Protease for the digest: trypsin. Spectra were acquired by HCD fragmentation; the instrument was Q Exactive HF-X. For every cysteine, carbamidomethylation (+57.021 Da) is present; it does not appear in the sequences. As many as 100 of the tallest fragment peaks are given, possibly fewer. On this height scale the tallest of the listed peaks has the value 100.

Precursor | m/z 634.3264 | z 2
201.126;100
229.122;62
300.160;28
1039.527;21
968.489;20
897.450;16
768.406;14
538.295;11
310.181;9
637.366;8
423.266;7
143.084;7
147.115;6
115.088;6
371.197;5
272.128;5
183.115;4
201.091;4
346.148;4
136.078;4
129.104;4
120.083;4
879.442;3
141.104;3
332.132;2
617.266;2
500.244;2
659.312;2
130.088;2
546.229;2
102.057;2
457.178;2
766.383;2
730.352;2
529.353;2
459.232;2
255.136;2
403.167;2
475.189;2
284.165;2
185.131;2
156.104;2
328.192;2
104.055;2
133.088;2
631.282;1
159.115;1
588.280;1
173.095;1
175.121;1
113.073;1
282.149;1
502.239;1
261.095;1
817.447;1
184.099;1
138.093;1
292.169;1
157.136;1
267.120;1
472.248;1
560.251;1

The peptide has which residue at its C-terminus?
Lysine [K].

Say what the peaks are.
y1 +K 147.12, y2 +Y 310.18, y3 +L 423.27, y4 +D 538.30, y5 +V 637.37, y6 +M 768.41, y7 +E 897.45, y8 +A 968.49, y9 +A 1039.53, b2 +DL 229.12, b3 +A 300.16, b4 +A 371.20, b5 +E 500.24, b6 +M 631.28, b7 +V 730.35, y1-H2O 129.10, y1-NH3 130.09, y2-H2O 292.17, y7-H2O 879.44, b3-H2O 282.15, a2 201.13, a5 472.25, internal AA-CO 115.09, internal AA 143.08, internal LA-CO 157.14, internal AE-CO 173.10, internal LA 185.13, internal AE 201.09, internal EM 261.10, internal AAE 272.13, internal VDL 328.19, internal AEM 332.13, internal MVD 346.15, internal AAEM 403.17, internal MVDL 459.23, internal EMVD 475.19, immonium E 102.06, immonium M 104.06, immonium Y 136.08

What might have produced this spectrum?
1) DLAAEMVDLYK	0.99

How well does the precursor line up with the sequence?
From the calculated m/z, 634.3156, an error of +17.1 ppm follows.

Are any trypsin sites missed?
No missed sites.